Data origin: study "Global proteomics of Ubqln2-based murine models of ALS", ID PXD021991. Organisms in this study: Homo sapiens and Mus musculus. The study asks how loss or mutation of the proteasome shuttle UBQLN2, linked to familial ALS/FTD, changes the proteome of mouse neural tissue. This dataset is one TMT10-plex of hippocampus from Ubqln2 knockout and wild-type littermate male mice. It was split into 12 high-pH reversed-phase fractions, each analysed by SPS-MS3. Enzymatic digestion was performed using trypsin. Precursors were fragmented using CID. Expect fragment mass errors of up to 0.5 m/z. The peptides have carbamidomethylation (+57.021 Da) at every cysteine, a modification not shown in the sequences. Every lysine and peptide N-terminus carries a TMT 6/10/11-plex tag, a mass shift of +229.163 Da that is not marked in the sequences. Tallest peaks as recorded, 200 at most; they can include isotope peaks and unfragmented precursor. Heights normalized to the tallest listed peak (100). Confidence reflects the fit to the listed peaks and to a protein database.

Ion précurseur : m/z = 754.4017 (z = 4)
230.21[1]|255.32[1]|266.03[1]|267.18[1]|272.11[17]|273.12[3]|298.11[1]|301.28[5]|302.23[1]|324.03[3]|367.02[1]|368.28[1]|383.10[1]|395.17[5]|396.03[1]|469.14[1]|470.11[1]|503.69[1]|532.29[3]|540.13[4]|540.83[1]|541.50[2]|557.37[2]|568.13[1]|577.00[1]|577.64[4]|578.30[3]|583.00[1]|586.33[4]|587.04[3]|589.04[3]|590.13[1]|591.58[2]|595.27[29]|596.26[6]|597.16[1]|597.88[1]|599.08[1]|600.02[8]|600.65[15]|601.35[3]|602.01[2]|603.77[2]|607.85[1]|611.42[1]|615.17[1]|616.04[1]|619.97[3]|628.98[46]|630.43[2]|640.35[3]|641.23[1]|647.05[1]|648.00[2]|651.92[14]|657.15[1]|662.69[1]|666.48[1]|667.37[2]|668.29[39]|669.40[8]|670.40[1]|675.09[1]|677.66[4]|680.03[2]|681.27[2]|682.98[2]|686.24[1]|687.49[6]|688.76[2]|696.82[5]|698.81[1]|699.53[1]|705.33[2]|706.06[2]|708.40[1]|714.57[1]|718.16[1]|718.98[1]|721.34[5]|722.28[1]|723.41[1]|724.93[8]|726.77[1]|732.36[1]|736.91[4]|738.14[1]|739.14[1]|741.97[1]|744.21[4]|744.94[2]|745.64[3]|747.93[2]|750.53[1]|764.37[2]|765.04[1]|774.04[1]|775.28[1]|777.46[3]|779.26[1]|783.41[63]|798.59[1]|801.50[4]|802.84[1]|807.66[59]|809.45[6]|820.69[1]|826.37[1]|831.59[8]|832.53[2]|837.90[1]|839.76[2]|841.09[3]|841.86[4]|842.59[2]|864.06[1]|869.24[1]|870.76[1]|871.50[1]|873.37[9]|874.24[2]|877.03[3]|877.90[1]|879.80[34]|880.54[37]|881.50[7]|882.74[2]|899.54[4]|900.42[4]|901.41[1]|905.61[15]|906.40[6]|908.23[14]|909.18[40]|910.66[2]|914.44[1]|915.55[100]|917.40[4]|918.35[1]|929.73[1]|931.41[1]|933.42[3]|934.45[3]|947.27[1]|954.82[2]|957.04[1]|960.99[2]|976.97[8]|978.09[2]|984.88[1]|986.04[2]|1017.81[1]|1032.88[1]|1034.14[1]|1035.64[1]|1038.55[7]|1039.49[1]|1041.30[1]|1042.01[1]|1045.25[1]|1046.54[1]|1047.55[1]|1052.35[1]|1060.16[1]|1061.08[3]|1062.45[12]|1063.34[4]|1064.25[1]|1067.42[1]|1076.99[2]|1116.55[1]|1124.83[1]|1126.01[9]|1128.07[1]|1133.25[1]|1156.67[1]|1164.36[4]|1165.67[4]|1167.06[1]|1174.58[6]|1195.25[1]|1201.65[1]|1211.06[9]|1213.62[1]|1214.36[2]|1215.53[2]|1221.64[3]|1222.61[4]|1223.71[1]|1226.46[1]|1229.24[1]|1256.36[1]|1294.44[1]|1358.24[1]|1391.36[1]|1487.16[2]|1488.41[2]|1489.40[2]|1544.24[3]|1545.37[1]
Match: APAAQPPAEHGPPPPRPAPGPAEPPEPR (99%)
Modified residues: only the fixed ones; Chemical formula: C133[13C]4H209N38[15N]O38; Precursor error: +1.7 ppm; Explained intensity: 56%; Bonds covered: 12 of 27; Neutral mass: 3013.578 Da; Order not fixed by the main ion series: P7-A8, P13-E23, P24-E26, P27-R28
Identified fragments: 272.11 -> y2; 301.28 -> b1; 540.13 -> b4; 578.30 -> y5-NH3; 595.27 -> y5; 596.26 -> y5 isotope; 600.02 -> y18-H2O+++ or b10++; 628.98 -> b11++; 651.92 -> y19+++; 668.29 -> b5; 669.40 -> b5 isotope; 783.41 -> y15++ or y23+++; 807.66 -> b23+++; 831.59 -> y16++; 873.37 -> y26+++; 879.80 -> y17++; 905.61 -> y27+++ or a8; 908.23 -> y18++; 915.55 -> b8-H2O or b26+++; 933.42 -> b8; 976.97 -> y19++; 1062.45 -> b9; 1063.34 -> b9 isotope; 1126.01 -> y22++; 1211.06 -> b23++